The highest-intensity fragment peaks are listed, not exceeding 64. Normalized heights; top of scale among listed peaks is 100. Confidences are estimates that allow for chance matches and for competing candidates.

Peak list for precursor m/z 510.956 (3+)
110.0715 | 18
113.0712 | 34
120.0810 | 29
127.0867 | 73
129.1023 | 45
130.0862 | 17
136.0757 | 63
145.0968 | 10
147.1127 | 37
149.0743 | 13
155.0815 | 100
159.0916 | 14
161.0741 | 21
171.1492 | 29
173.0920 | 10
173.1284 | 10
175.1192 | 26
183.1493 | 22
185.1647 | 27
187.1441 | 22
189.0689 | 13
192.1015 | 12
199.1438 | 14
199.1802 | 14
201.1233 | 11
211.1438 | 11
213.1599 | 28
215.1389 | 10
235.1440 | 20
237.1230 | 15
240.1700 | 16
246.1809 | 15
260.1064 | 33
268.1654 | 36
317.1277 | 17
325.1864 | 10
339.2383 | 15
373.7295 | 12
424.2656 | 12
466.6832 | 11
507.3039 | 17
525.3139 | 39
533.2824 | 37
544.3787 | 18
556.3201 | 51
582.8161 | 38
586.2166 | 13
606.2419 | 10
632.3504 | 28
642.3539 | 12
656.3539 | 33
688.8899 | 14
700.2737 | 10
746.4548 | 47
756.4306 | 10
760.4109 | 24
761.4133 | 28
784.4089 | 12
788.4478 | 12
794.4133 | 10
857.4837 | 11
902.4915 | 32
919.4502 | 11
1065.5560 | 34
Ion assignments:
mz,ion
147.1127,y1 +K
246.1809,y2 +V
544.3787,y5 +KGI
788.4478,y7 +ED
902.4915,y8 +N
1065.5560,y9 +Y
533.2824,y9++
582.8161,y10++ +V
632.3504,y11++ +V
688.8899,y12++ +L
155.0815,b2 +GP
268.1654,b3 +L
129.1023,y1-H2O
130.0862,y1-NH3
127.0867,a2
240.1700,a3
136.0757,Imm-Y
What it could be: {"GPLVVYNEDKGIVK": "99%"}
Elemental formula: C70H115N17O21
Calculated mass: 1529.8453 Da
Cleavages seen: 9 of 13
Source protein: 60s ribosomal protein l4 l1 l2 (A0A0F7SLF2)
Location: 204-217

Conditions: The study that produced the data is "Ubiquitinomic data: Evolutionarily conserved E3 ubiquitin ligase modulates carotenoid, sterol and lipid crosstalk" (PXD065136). The sample was sourced from Phaffia rhodozyma. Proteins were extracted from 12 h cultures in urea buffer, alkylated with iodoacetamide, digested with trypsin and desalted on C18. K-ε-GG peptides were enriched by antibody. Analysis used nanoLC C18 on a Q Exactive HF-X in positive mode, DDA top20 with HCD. Sample conditions: strain: CBS 6938; genotype: wild type; material: cells; time: 12 h culture; extract: K-ε-GG ubiquitin remnant peptide enrichment. Digestion was done with trypsin. Peptides were fragmented with HCD and the spectra were recorded on Q Exactive HF-X.